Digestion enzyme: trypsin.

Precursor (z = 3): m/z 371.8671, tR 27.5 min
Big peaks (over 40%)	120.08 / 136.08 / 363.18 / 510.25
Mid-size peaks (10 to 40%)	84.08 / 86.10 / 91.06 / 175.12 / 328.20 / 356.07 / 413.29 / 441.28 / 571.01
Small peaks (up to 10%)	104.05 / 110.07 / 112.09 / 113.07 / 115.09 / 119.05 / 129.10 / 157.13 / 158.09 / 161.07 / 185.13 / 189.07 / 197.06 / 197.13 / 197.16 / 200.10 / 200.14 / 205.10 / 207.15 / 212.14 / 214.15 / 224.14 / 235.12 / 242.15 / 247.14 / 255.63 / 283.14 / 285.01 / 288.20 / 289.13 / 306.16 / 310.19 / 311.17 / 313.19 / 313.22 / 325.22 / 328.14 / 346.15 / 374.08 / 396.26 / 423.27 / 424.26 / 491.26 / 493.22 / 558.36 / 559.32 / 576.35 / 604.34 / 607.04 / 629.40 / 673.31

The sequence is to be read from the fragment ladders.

Since the precursor at m/z 371.8671 has charge 3+, its neutral mass is 1112.579 Da.

y series, reading in from the C-terminus, initial value water plus a proton (19.018):
y1 175.12: +156.10 = R
y2 306.16: +131.04 = M
y3 363.18: +57.02 = G
y4 510.25: +147.07 = F
y5 673.31: +163.06 = Y
Difference between MH+ and the last y ion: 440.28 = residues left unassigned

We read the b series from the N-terminus, starting from a proton (1.007):
b2 200.14: +199.13 = perhaps A + K (order unknown)
b3 328.20: +128.06 = Q
b4 441.28: +113.08 = L/I
b5 604.34: +163.06 = Y

That gives [199.13 Da]QLYFGMR; these steps do not settle the rest. L = Leu or Ile.

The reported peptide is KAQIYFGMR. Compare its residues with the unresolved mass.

199.13 Da is KA, whose residues add up to 199.132.
The whole peptide comes to 1112.580 Da, against 1112.579 measured.

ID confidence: secure
Fragment matches:
y1 +R: 175.12
y2 +M: 306.16
y3 +G: 363.18
y4 +F: 510.25
y4++: 255.63
y5 +Y: 673.31
b2 +KA: 200.14
b3 +Q: 328.20
b4 +I: 441.28
b5 +Y: 604.34
y1-NH3: 158.09
y2-NH3: 289.13
y3-NH3: 346.15
y4-NH3: 493.22
b3-H2O: 310.19
b3-NH3: 311.17
b4-H2O: 423.27
b4-NH3: 424.26
b4-H2O++: 212.14
a4: 413.29
a5: 576.35
int GM-CO: 161.07
int GM: 189.07
int AQ: 200.10
int FG: 205.10
int QI-CO: 214.15
int QI: 242.15
int AQI: 313.19
immonium K-NH3: 84.08
immonium L/I: 86.10
immonium M: 104.05
immonium R-NH3: 112.09
immonium F: 120.08
immonium Y: 136.08